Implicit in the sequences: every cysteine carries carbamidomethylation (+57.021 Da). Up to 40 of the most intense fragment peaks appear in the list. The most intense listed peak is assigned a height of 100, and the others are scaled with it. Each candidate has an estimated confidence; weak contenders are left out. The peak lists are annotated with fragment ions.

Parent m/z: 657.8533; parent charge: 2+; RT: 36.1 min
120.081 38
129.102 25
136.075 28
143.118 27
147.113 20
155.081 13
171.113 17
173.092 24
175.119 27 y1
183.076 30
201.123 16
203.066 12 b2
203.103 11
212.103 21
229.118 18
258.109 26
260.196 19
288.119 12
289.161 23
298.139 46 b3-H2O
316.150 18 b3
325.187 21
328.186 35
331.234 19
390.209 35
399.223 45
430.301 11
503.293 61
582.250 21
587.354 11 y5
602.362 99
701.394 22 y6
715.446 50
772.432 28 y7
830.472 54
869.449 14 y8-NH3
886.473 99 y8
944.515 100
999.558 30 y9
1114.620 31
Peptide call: DSLINANGLIER (confidence 50%); alternatively DSLINANGIIER (confidence 50%)
Measured neutral mass: 1313.692 Da

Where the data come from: Protein cleavage by trypsin. Measured on Q Exactive HF (HCD).